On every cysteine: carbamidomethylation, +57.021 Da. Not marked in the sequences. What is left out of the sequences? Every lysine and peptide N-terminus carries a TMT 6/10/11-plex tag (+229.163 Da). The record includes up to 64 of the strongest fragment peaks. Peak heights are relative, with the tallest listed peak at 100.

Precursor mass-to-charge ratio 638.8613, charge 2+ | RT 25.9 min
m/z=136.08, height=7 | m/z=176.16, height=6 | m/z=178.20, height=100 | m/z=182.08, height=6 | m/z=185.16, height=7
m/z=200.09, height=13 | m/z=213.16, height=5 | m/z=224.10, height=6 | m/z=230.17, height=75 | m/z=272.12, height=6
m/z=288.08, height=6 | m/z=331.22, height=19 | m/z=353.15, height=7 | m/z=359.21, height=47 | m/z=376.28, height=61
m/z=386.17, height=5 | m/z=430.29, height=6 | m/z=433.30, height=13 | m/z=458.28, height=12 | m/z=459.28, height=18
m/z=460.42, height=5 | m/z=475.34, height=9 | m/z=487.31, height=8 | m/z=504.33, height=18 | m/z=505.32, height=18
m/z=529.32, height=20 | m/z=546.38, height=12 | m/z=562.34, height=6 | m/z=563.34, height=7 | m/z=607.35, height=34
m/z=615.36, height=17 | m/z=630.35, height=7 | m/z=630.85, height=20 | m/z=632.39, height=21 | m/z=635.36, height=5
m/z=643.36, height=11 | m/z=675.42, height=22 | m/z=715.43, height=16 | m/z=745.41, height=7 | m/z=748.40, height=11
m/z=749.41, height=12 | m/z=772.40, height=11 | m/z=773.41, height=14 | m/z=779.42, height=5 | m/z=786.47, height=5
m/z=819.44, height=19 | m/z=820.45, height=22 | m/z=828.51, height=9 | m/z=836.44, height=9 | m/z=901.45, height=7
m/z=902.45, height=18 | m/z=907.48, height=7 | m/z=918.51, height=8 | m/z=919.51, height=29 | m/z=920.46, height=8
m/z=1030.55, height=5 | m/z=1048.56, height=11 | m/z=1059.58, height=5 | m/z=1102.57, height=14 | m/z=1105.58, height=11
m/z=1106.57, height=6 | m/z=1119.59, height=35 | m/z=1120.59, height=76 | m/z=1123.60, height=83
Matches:
* EVANEEK - confident, 99%
Modified residues: only the fixed ones
Chemical formula: C49[13C]8H95N11[15N]2O19
Calculated monoisotopic mass: 1275.7076 Da
Intensity explained: 31%
Taxon: Mus musculus
Measured neutral mass: 1275.708 Da
Residues the ladder does not order: none
Peaks accounted for: 230.17 is whole tag, 331.22 is a1, 359.21 is b1, 376.28 is y1, 430.29 is a2, 458.28 is b2, 487.31 is y2-H2O, 505.32 is y2, 529.32 is b3, 615.36 is a4, 643.36 is b4, 748.40 is y4, 772.40 is b5, 819.44 is y5, 901.45 is b6, 918.51 is y6

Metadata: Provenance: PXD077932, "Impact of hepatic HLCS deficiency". Taxon: Mus musculus. Cleaved with trypsin. Instrument used: Orbitrap Fusion Lumos. Fragmentation used: HCD.